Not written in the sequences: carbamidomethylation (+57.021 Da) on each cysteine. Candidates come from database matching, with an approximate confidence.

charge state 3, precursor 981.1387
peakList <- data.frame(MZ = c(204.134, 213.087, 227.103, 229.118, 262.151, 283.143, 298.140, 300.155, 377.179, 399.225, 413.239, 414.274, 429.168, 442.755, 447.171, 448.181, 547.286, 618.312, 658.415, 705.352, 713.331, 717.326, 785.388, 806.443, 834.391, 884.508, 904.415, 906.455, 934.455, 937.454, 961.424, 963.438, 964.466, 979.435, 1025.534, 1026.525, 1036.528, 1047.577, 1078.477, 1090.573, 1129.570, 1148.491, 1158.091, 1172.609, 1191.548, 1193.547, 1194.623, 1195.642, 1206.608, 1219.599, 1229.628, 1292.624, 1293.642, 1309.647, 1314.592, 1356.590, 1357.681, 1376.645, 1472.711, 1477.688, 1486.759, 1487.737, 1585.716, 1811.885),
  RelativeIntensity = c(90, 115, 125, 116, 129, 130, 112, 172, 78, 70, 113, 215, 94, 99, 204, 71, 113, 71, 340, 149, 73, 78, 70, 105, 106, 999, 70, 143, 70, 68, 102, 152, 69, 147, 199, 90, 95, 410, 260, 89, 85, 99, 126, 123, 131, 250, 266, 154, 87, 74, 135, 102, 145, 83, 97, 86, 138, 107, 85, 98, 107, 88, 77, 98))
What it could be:
#1 EAYTESANIVDYVEYFYPEPTLSIK, probability 90%
PTMs: none
Chemical formula: C137H197N27O45
Calculated monoisotopic mass: 2940.3957 Da
Precursor error: -0.5 ppm
Protein's organism: Ectocarpus siliculosus
Measured neutral mass: 2940.394 Da
What each peak is: 884.508: y8, 1047.577: y9, 658.415: y6, 1194.623: y10, 1193.547: b11, 979.435: b9, 1357.681: y11, 1486.759: y12, 961.424: b9-H2O, 442.755: y8++, 1356.590: b12, 399.225: internal-PTLS

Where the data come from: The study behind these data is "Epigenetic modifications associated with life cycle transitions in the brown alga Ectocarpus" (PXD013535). Organism of origin: Ectocarpus siliculosus. Conditions of this sample: strain: Ec32; material: histones from isolated nuclei; extract: acid-extracted histones, SDS-PAGE gel band, protease digest. The digestion used trypsin. Run on Q Exactive HF-X, fragmented with HCD.